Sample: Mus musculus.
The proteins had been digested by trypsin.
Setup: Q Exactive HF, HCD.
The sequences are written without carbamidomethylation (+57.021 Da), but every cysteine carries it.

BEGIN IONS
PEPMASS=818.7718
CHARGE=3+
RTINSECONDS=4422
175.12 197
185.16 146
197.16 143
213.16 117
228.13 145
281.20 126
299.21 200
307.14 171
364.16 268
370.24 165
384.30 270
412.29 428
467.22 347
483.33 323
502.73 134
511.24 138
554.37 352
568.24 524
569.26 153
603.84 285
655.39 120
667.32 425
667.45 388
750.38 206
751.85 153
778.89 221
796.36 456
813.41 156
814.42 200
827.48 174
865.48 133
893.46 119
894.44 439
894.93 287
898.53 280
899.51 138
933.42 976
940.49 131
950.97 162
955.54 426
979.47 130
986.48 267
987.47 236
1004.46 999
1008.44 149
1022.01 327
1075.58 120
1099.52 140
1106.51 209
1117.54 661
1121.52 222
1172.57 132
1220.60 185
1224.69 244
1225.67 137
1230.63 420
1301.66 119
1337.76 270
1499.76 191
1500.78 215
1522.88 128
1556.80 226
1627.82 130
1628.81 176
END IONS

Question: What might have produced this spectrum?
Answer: KGLIAAICAGPTALLAHEVGFGCK
Reliability: 0.99

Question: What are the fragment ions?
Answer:
m/z 281.20: b3-H2O
m/z 299.21: b3
m/z 307.14: y2
m/z 364.16: y3
m/z 384.30: a4
m/z 412.29: b4
m/z 467.22: y8 2+
m/z 483.33: b5
m/z 502.73: y9 2+
m/z 511.24: y4
m/z 554.37: b6
m/z 568.24: y5
m/z 603.84: b13-H2O 2+
m/z 667.32: y6
m/z 667.45: b7
m/z 750.38: y14 2+
m/z 778.89: y15 2+
m/z 796.36: y7
m/z 814.42: y16 2+
m/z 827.48: b8
m/z 894.44: y17 2+
m/z 898.53: b9
m/z 933.42: y8
m/z 950.97: y18 2+
m/z 955.54: b10
m/z 986.48: y19 2+
m/z 1004.46: y9
m/z 1022.01: y20 2+
m/z 1099.52: y10-H2O
m/z 1117.54: y10
m/z 1224.69: b13
m/z 1230.63: y11
m/z 1301.66: y12
m/z 1337.76: b14
m/z 1499.76: y14
m/z 1556.80: y15
m/z 1627.82: y16
m/z 1628.81: y16 isotope

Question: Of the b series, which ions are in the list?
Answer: b3, b4, b5, b6, b7, b8, b9, b10, b13 and b14.

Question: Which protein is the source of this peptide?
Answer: Parkinson disease protein 7 homolog (Park7, Q99LX0), residues 99 to 122.

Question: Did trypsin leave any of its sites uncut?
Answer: The count is 1, after K1.